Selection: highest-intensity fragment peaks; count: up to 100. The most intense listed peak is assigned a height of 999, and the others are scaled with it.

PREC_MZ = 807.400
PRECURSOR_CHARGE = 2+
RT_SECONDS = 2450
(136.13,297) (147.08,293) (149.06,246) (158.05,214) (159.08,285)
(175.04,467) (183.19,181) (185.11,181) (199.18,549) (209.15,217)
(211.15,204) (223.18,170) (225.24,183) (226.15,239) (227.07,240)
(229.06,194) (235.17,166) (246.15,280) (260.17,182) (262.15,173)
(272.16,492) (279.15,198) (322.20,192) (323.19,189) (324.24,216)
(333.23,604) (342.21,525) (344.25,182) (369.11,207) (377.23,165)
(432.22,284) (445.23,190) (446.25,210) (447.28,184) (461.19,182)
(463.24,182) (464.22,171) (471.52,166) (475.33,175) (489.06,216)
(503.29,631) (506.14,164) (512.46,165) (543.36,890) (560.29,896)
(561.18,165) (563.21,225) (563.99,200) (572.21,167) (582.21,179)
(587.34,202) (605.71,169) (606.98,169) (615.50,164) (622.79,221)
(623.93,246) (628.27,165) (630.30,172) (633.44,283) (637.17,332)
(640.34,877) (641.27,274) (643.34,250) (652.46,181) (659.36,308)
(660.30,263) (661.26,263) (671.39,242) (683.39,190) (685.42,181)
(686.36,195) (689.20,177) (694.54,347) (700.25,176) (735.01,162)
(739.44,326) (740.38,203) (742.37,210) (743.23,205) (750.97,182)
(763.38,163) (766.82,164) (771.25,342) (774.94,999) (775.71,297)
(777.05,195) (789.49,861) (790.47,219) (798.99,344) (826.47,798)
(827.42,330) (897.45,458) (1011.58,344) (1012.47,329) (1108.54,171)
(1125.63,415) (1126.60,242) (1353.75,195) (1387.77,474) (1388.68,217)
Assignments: 175.04 (y1+) | 272.16 (y2+) | 432.22 (y3+) | 503.29 (y4+) | 640.34 (y5+) | 739.44 (y6+) | 826.47 (y7+) | 897.45 (y8+) | 1011.58 (y9+) | 1125.63 (y10+) | 637.17 (y11++) | 1387.77 (y12+) | 694.54 (y12++) | 750.97 (y13++) | 227.07 (b2+) | 342.21 (b3+) | 1108.54 (y10-NH3+) | 209.15 (b2-H2O+) | 324.24 (b3-H2O+) | 199.18 (a2+) | 641.27 (y5+ M+1) | 740.38 (y6+ M+1) | 827.42 (y7+ M+1) | 1126.60 (y10+ M+1) | 1388.68 (y12+ M+1)
Proposed sequence: LLDFNNASVHAC[Carbamidomethyl]PR [99%]
Formula: C69H108N22O21S | Share of listed intensity explained: 34% | Backbone bonds with an ion: 13 of 13 | Source protein: ATP-dependent DNA helicase PIF5 (PIF5, Q580X6) | Position in protein: 874-887 | Measured neutral mass: 1612.785 Da

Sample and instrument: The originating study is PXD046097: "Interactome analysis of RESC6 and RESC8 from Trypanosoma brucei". Source species: Trypanosoma brucei. The study asks how the organizer protein RESC14 shapes protein interactions within the RNA editing substrate binding complex in Trypanosoma brucei mitochondria. RESC6 and RESC8 were TurboID-tagged in a RESC14 RNAi background, biotinylated mitochondrial proteins were pulled down with streptavidin, and the parental 29-13 cells served as the negative control. The peptides come from proteins digested with trypsin. The instrument was Orbitrap Fusion Lumos, and the fragmentation method was HCD. Fragments were measured at unit resolution, so match them within 0.5 m/z.